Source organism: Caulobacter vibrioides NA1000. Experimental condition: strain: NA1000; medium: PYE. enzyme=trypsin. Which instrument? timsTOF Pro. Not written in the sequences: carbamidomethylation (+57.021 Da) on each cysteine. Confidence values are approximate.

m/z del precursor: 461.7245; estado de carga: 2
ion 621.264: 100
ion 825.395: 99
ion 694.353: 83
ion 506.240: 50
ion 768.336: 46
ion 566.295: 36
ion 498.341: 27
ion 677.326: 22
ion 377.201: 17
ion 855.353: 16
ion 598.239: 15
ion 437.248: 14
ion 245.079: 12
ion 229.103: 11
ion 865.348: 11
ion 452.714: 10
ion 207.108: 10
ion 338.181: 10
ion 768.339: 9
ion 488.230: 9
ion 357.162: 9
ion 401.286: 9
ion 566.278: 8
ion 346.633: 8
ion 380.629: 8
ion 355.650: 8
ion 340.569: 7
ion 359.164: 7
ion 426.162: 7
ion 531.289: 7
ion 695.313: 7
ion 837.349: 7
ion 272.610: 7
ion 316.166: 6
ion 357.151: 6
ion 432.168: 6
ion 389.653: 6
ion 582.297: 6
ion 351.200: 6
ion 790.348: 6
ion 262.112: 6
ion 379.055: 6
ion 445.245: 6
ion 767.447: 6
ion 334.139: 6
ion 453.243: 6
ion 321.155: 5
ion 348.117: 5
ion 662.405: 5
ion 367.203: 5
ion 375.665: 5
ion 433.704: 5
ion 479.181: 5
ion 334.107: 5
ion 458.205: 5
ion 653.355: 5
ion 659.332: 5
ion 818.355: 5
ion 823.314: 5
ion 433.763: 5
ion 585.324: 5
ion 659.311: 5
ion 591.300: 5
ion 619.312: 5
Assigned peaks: y2 +YR 338.181 | y3 +V 437.248 | y4 +E 566.295 | y5 +Q 694.353 | y6 +M 825.395 | b2 +PM 229.103 | b3 +Q 357.162 | y2-NH3 321.155 | y5-NH3 677.326 | parent-H2O 2+ 452.714
Top candidate: PMQEVYR
Estimated confidence: 98%
Chemical formula: C40H63N11O12S
Theoretical neutral mass: 921.4378 Da
Mass error: -3.7 ppm
Matched intensity: 34%
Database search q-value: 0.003
Source protein: DNA-binding transcriptional regulator NtrC (ntrC, A0A0H3C8A1)
Species: Caulobacter vibrioides
Neutral mass: 921.434 Da
Specificity: one end was not made by the enzyme